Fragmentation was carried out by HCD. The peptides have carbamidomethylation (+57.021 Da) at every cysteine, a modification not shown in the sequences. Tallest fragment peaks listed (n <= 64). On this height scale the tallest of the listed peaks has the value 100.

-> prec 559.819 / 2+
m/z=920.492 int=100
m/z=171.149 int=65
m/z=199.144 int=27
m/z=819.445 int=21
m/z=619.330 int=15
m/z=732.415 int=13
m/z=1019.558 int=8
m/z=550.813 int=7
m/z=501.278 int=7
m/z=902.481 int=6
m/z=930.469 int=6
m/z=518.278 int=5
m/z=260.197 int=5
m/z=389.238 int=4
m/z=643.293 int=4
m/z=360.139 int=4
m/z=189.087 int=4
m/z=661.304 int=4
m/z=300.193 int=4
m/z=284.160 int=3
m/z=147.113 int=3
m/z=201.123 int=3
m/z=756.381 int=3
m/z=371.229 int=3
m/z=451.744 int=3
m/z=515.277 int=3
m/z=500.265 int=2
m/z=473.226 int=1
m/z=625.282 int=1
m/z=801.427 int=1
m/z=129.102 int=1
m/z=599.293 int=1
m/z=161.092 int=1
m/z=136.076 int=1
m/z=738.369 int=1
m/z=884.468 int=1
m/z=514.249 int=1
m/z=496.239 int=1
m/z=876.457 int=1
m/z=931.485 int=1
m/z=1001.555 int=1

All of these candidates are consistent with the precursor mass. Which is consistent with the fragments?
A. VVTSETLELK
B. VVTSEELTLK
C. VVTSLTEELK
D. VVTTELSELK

Option C. b and y ions matched in the spectrum: 9 for A, 8 for B, 11 for C and 8 for D.

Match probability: 99%
Peak labels: 920.492 (y8), 171.149 (a2), 199.144 (b2), 819.445 (y7), 619.330 (y5), 732.415 (y6), 1019.558 (y9), 550.813 (p-H2O++), 501.278 (y9-H2O++), 902.481 (y8-H2O), 518.278 (y4), 260.197 (y2), 389.238 (y3), 360.139 (int TEE), 189.087 (int TS), 300.193 (b3), 147.113 (y1), 201.123 (int VT), 371.229 (y3-H2O), 451.744 (y8-H2O++), 500.265 (y4-H2O), 473.226 (int LTEE), 801.427 (y7-H2O), 129.102 (y1-H2O), 161.092 (int TS-CO), 1001.555 (y9-H2O)